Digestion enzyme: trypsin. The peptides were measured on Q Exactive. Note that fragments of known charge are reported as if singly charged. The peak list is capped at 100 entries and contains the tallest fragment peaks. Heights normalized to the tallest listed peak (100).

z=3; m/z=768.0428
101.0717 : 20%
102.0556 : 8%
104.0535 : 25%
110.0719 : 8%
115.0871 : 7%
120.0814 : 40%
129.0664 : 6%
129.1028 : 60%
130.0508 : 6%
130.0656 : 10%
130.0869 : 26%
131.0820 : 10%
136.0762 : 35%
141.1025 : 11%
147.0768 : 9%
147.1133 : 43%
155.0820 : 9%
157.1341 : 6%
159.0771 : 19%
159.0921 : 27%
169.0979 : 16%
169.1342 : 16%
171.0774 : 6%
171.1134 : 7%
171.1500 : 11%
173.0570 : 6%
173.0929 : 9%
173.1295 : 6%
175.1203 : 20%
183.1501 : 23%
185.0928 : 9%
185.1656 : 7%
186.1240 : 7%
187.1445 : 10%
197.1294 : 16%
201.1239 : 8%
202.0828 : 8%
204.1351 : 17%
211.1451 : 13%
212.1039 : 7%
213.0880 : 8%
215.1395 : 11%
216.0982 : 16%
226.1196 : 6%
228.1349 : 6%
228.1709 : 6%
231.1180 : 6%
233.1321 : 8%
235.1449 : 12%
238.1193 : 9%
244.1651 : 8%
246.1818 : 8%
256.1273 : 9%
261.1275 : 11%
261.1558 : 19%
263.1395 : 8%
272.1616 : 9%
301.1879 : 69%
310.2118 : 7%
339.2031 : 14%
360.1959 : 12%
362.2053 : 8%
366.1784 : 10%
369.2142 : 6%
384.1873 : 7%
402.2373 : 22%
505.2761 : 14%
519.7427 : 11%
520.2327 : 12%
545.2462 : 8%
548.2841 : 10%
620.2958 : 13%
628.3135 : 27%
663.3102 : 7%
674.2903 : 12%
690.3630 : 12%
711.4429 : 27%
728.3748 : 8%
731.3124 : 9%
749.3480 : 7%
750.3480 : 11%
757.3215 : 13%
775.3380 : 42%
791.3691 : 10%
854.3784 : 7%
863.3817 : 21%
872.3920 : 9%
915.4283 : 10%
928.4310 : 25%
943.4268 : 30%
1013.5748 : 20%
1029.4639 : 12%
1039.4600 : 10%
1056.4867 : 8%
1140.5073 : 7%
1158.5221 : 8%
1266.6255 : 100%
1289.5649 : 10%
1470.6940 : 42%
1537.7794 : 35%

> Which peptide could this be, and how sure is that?
SRWDETPASQMGGSTPVLTPGK, probability 0.99

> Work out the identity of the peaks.
101.0717 is imm(Q) | 102.0556 is imm(E) | 104.0535 is imm(M) | 129.1028 is y1-H2O | 130.0869 is y1-NH3 | 147.1133 is y1 | 159.0921 is imm(W) | 186.1240 is y2-H2O | 202.0828 is internal GGS | 204.1351 is y2 | 301.1879 is y3 | 310.2118 is internal PVL | 369.2142 is internal LTPG | 384.1873 is internal PASQ | 402.2373 is y4 | 545.2462 is b4 | 674.2903 is b5 | 711.4429 is y7 | 757.3215 is b6-H2O | 775.3380 is b6 | 854.3784 is b7-H2O | 872.3920 is b7 | 915.4283 is a8 | 943.4268 is b8 | 1013.5748 is y11 | 1140.5073 is b10-H2O | 1158.5221 is b10 | 1289.5649 is b11

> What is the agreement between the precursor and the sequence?
From the calculated m/z, 768.0426, an error of +0.3 ppm follows.

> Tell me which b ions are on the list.
b4, b5, b6, b7, b8, b10 and b11.